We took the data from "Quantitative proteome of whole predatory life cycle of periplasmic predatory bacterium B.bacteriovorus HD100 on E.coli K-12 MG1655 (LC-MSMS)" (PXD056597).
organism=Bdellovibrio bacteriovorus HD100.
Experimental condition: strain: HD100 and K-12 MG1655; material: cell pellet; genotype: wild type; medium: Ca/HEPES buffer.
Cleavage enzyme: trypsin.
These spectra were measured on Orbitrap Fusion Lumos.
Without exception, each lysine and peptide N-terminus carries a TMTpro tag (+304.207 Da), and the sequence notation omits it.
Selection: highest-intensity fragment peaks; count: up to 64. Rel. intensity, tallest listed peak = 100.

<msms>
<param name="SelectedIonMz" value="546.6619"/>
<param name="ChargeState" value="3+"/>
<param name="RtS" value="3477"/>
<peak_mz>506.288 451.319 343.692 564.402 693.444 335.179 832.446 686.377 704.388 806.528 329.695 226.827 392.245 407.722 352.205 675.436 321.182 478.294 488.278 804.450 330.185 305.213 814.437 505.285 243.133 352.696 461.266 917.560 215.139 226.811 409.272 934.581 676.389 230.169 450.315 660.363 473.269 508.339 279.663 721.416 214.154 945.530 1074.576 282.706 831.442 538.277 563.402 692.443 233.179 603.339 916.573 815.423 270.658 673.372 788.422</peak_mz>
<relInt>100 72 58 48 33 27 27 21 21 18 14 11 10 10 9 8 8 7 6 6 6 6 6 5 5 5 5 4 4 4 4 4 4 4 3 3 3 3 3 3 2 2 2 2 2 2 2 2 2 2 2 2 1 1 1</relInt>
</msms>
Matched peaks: 506.288 (b2) | 451.319 (y1) | 564.402 (y2) | 693.444 (y3) | 832.446 (b5) | 686.377 (b4-H2O) | 704.388 (b4) | 806.528 (y4) | 392.245 (b1) | 675.436 (y3-H2O) | 478.294 (a2) | 488.278 (b2-H2O) | 804.450 (a5) | 305.213 (cleaved tag) | 814.437 (b5-H2O) | 243.133 (internal IE) | 917.560 (y5-NH3) | 215.139 (internal IE-CO) | 934.581 (y5) | 676.389 (a4) | 945.530 (b6) | 1074.576 (b7) | 282.706 (y2++) | 603.339 (b3) | 916.573 (y5-H2O) | 815.423 (b5-NH3)
Peptide: SNPTQIEIK
Probability correct: 0.99
Chemical formula: C60[13C]14H126N14[15N]4O22
Calculated mass: 1636.9645 Da
Mass error: -0.4 ppm
Share of listed intensity explained: 67%
Organism: Bdellovibrio bacteriovorus
Neutral mass: 1636.964 Da
Residues whose order the peaks leave open: none